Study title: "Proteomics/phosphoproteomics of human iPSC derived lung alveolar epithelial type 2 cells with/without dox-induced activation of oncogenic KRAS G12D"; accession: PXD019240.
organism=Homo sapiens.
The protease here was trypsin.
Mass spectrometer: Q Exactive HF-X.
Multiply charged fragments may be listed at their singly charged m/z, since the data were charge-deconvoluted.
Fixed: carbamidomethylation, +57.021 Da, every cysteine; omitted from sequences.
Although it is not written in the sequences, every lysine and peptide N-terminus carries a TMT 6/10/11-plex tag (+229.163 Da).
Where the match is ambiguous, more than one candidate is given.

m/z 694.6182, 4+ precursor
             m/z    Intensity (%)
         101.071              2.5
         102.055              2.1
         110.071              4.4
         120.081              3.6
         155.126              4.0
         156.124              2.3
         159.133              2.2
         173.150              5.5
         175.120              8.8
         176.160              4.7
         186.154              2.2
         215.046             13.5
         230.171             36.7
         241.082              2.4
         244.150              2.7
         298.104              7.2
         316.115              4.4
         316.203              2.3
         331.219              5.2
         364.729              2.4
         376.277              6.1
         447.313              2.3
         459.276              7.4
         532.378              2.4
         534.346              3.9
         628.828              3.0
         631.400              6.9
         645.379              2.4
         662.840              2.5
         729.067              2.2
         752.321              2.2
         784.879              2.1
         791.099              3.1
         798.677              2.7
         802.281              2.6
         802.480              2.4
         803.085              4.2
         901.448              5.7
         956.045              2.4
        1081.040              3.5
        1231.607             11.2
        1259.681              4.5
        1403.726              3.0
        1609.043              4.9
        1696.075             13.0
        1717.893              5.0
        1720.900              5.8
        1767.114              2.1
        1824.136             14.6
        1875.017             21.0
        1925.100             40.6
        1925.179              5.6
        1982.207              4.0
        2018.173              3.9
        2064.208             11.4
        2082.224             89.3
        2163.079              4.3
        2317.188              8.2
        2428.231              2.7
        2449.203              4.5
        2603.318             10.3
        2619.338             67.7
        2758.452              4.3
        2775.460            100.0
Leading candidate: TQPTEDNKFKFCVSCAR, highly likely, 90%
Formula: C112[13C]12H198N29[15N]3O35S2; Calculated monoisotopic mass: 2774.4452 Da; Mass error: -0.6 ppm; Intensity explained: 34%; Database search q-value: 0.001; Observed mass: 2774.444 Da; Order taken from the database: P3-D6, N7-K8, K10-F11, C12-A16
Labelled peaks:
101.071  Q immonium
102.055  E immonium
120.081  F immonium
175.120  y1
230.171  cleaved tag
331.219  b1
459.276  b2
628.828  y8^2+
752.321  y6
901.448  b6
1403.726  y9
1875.017  y11
2317.188  y15
2428.231  y16-17
2775.460  parent